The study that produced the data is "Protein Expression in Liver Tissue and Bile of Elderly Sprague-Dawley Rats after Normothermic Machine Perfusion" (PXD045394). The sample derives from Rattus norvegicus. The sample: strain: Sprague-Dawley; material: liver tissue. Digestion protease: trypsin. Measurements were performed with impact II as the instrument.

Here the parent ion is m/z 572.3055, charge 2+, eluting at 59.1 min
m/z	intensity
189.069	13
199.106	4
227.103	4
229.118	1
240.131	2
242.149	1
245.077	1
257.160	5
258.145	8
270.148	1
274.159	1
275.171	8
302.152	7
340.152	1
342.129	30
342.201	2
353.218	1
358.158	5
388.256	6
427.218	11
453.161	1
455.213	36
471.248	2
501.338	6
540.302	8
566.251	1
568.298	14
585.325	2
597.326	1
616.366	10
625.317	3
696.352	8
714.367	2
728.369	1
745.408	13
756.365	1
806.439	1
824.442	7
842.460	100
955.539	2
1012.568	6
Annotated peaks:
b2+: 189.069
int(PE-CO): 199.106
int(PE): 227.103
int(DL): 229.118
int(IQ): 242.149
int(ED): 245.077
y2-H2O+: 257.160
y2-NH3+: 258.145
a3+: 274.159
y2+: 275.171
b3+: 302.152
int(EDL-H2O): 340.152
int(PED): 342.129
int(DLI): 342.201
int(EDL): 358.158
y3+: 388.256
int(LPED): 455.213
int(EDLI): 471.248
y4+: 501.338
int(PEDLI): 568.298
y5+: 616.366
int(PEDLIQ): 696.352
y6+: 745.408
b7+: 756.365
y7-H2O+: 824.442
y7+: 842.460
y8+: 955.539
y9+: 1012.568
Match: MGLPEDLIQK
Confidence in the match: near certain
Close rivals: nothing close
Modifications: none | Theoretical neutral mass: 1142.6005 Da | Share of listed intensity explained: 89% | Bonds covered: 8 of 9 | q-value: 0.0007 | Protein match: Fatty acid-binding protein, liver (Fabp1, P02692) | Peptide ends: one end was not made by the enzyme | Residues the ladder does not order: Q9-K10